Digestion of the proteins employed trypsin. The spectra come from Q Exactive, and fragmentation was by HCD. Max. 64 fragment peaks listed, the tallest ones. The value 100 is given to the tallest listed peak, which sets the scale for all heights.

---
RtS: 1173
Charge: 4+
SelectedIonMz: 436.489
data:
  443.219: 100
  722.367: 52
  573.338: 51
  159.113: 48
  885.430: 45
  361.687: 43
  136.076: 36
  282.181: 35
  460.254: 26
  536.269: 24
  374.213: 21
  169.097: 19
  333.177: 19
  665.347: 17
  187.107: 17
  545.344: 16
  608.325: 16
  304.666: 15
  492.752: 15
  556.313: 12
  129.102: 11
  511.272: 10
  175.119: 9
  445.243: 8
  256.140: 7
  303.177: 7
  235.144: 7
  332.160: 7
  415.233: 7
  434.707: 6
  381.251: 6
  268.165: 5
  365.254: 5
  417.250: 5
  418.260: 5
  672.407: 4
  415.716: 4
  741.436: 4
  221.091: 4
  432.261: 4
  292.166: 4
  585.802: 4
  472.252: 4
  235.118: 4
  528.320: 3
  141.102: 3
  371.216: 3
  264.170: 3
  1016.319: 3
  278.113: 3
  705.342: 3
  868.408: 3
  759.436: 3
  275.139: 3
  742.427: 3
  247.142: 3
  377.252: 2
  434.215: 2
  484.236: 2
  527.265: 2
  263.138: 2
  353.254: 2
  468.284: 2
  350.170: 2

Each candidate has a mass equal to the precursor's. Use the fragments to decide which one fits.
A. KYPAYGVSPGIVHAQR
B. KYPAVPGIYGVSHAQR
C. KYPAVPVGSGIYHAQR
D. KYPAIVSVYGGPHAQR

D
The b and y ion matches total 7 for A, 7 for B, 7 for C and 21 for D.

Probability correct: 99%
Fragment annotation: 136.076 [imm Y], 141.102 [int(PA-CO)], 159.113 [int(VS-CO)], 169.097 [int(PA)], 175.119 [y1], 187.107 [int(VS)], 221.091 [int(YG)], 235.118 [int(PH)], 235.144 [int(VY-CO)], 256.140 [y4 2+], 263.138 [int(VY)], 264.170 [a2], 275.139 [b2-NH3], 278.113 [int(YGG)], 282.181 [int(PAI)], 292.166 [b2], 303.177 [y2], 304.666 [y5 2+], 332.160 [int(YPA)], 333.177 [y6 2+], 350.170 [int(SVY)], 361.687 [y7 2+], 371.216 [b7-H2O 2+], 374.213 [y3], 381.251 [int(PAIV)], 432.261 [a4], 434.215 [int(PHAQ)], 434.707 [y8-NH3 2+], 443.219 [y8 2+], 445.243 [int(YPAI)], 460.254 [b4], 468.284 [int(PAIVS)], 484.236 [y9-NH3 2+], 492.752 [y9 2+], 511.272 [y4], 527.265 [y10-H2O 2+], 536.269 [y10 2+], 545.344 [a5], 556.313 [b5-NH3], 573.338 [b5], 585.802 [y11 2+], 608.325 [y5], 665.347 [y6], 672.407 [b6], 705.342 [y7-NH3], 722.367 [y7], 759.436 [b7], 868.408 [y8-NH3], 885.430 [y8]